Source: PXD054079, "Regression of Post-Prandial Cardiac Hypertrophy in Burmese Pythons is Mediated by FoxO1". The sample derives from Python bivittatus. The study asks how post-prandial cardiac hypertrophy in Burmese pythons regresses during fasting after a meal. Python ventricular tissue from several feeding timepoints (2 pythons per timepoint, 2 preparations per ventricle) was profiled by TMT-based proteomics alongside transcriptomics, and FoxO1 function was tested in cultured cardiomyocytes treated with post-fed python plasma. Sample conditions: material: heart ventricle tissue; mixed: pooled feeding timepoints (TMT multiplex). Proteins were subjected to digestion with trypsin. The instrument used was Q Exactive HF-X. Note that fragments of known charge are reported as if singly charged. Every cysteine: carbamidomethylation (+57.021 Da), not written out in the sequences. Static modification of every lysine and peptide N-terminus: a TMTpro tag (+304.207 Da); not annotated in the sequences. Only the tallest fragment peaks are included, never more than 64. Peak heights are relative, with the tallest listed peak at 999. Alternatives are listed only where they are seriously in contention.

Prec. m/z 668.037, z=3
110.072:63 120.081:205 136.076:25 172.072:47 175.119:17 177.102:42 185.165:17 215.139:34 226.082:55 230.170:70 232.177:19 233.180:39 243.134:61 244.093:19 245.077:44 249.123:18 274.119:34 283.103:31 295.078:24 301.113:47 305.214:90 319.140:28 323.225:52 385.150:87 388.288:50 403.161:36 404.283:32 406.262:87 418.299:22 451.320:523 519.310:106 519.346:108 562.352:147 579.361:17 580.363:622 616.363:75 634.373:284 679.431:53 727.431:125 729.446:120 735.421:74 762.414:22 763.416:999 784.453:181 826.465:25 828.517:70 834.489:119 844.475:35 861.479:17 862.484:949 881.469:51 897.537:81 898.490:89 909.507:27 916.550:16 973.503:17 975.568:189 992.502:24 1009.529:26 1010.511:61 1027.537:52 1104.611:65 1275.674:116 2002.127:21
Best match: TIDEVIENGFEK
Confidence: 0.99
Next best: none
Formula: C77[13C]14H146N16[15N]4O29
Cleavages seen: 11 of 11
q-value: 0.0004
From protein: Presequence protease, mitochondrial (PITRM1, A0A9F5J351)
Location: 315-326
Organism: Python bivittatus
Precursor neutral mass: 2001.089 Da
Assigned peaks:
- b4+, 763.416
- b5+, 862.484
- y2+, 580.363
- y1+, 451.320
- b3+, 634.373
- immonium F, 120.081
- b6+, 975.568
- y4+, 784.453
- y2-H2O+, 562.352
- y3+, 727.431
- a5+, 834.489
- b9+, 1275.674
- b2+, 519.346
- whole tag, 305.214
- y5+, 898.490
- b1+, 406.262
- b3-H2O+, 616.363
- a4+, 735.421
- b7+, 1104.611
- IE internal, 243.134
- y6-NH3+, 1010.511
- EN-H2O internal, 226.082
- y6+, 1027.537
- y5-NH3+, 881.469
- ENG internal, 301.113
- NG internal, 172.072
- DE internal, 245.077
- b5-H2O+, 844.475
- IE-CO internal, 215.139
- ENG-H2O internal, 283.103
- NGF internal, 319.140
- y6-H2O+, 1009.529
- EN internal, 244.093